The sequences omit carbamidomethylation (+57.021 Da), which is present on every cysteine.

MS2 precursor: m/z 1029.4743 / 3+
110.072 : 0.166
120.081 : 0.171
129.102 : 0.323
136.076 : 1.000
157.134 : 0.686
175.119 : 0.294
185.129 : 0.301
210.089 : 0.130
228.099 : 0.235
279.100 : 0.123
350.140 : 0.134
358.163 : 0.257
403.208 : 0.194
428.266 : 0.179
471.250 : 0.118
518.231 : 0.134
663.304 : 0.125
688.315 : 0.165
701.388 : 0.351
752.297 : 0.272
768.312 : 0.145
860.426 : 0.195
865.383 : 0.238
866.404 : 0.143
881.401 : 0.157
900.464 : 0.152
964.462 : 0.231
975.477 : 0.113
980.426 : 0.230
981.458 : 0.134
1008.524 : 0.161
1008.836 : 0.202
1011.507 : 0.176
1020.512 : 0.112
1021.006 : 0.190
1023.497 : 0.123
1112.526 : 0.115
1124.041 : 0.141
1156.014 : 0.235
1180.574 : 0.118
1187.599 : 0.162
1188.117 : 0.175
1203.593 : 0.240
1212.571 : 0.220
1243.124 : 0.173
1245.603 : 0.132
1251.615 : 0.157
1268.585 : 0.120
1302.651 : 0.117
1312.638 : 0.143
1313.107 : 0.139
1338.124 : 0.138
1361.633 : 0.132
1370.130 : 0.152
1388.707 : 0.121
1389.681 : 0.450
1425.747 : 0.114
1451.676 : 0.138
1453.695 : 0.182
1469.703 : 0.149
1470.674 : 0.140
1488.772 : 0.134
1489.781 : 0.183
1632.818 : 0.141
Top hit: ALYDAELSQM(diox)QTHISDTSVVLSM(ox)DNNR
Match probability: 35%
Neutral mass: 3085.401 Da
Annotation: 175.12 y1, 403.21 y3, 518.23 y4, 752.30 y6, 865.38 y7, 964.46 y8, 1251.62 y11, 1453.70 y13, 1112.53 y19²⁺, 1156.01 y20²⁺, 1212.57 y21²⁺, 1370.13 y24²⁺, 1451.68 y25²⁺, 185.13 b2, 663.30 b6, 900.46 y8-CH4SO, 1180.57 y21-CH4SO²⁺, 1268.59 y22-NH3²⁺, 1338.12 y24-CH4SO²⁺, 1361.63 y24-NH3²⁺, 157.13 a2, 350.14 internal YDA, 110.07 imm. H, 136.08 imm. Y

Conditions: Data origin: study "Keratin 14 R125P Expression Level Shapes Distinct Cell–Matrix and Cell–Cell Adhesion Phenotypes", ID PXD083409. Sample from Homo sapiens. Experimental condition: material: integrin adhesion complexes from keratinocytes; time: 72 h culture; extract: DTBP-crosslinked integrin adhesion complex isolation, in-gel trypsin digestion. Digestion was done with trypsin. The instrument was Q Exactive HF.